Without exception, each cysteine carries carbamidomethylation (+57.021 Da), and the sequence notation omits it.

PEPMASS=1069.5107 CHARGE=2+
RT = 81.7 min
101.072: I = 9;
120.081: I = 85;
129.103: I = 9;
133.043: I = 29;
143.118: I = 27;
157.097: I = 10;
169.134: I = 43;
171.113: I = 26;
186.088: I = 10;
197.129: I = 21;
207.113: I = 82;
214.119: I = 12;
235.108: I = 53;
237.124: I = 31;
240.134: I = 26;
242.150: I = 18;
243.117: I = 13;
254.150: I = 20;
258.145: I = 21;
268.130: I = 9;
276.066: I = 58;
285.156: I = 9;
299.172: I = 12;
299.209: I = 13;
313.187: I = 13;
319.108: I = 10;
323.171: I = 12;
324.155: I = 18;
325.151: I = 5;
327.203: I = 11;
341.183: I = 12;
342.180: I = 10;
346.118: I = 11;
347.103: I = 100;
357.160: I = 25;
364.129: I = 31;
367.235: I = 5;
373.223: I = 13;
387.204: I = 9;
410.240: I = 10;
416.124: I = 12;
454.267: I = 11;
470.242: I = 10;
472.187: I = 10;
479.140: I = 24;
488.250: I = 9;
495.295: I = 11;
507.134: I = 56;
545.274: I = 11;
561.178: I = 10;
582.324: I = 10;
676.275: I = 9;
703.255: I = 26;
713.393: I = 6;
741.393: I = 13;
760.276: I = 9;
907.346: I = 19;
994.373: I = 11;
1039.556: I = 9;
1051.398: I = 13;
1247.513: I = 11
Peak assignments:
m/z 347.103: b3+
m/z 120.081: imm F
m/z 276.066: b2+
m/z 507.134: b4+
m/z 237.124: y2+
m/z 133.043: a1+
m/z 703.255: b6+
m/z 240.134: internal GIS-H2O
m/z 357.160: internal CPV
m/z 479.140: a4+
m/z 258.145: internal GIS
m/z 254.150: internal PVG
m/z 907.346: b8+
m/z 324.155: y3+
m/z 1051.398: b10+
m/z 299.172: internal LQG
m/z 214.119: internal GVG
m/z 341.183: internal SGPV
m/z 545.274: internal PVGFSG
m/z 327.203: internal GVGI
m/z 994.373: b9+
m/z 1247.513: b12+
m/z 495.295: internal PVLQG
m/z 342.180: internal QGVG
m/z 319.108: a3+
m/z 285.156: internal QGV
m/z 101.072: imm Q
m/z 760.276: b7+
m/z 488.250: internal PVGFS
m/z 367.235: internal GPVL
Possible sequences:
1) CDACPVGFSGPVLQGVGISFA, almost certain
Mods: only the fixed ones; Precursor mass error: +4.5 ppm; Intensity explained: 57%; Bonds covered: 11 of 20; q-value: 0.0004; Protein: Thrombospondin-4 (THBS4, F7E0P3); Protein positions: 350-370; Termini: one end was not made by the enzyme; Residues whose order the peaks leave open: C1-D2, P5-V6, P11-V12, L13-I18, F20-A21

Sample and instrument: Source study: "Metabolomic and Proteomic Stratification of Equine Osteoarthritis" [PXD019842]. Organism of origin: Equus caballus. Synovial fluid from horses with varying osteoarthritis severity was analysed by label-free proteomics, both native and after ProteoMiner depletion. The study aims to find protein markers that stratify osteoarthritis severity. Synovial fluid treated with hyaluronidase and filtered; native or ProteoMiner-depleted; trypsin (plus Lys-C for depleted) digestion; nanoLC Q Exactive, 60, 90 or 120 min gradients. Digestion protease: trypsin. Spectra from Q Exactive.